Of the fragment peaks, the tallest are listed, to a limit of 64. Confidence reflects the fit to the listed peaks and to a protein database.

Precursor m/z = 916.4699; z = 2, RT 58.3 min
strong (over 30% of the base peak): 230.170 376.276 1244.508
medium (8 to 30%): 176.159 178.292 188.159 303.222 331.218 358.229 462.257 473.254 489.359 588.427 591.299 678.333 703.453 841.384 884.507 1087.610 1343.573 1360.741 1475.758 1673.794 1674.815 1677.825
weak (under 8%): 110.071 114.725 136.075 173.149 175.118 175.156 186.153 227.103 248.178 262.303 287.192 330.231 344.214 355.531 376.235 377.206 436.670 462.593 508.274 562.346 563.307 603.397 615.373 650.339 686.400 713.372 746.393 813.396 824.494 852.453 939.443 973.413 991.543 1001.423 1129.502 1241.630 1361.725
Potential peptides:
1. (+229.16)-TMESYC(+57.02)QDVLK(+229.16), confident, 99%
Molecular formula: C73[13C]8H132N16[15N]2O25S2; Calculated mass: 1830.9262 Da; Precursor mass error: -0.5 ppm; Backbone bonds with an ion: 10 of 10; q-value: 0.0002; Observed mass: 1830.925 Da; Residues whose order the peaks leave open: none
Annotation: 376.28 -> y1; 489.36 -> y2; 588.43 -> y3; 703.45 -> y4; 991.54 -> y6; 1241.63 -> y8; 331.22 -> b1; 462.26 -> b2; 591.30 -> b3; 678.33 -> b4; 1001.42 -> b6; 1244.51 -> b8; 1343.57 -> b9; 303.22 -> a1; 563.31 -> a3; 650.34 -> a4; 136.08 -> Y immonium; 230.17 -> tag ion

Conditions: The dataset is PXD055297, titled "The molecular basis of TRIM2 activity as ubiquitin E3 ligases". Species listed for the study: Homo sapiens and Mus musculus. The protease here was trypsin. Frag. method: HCD.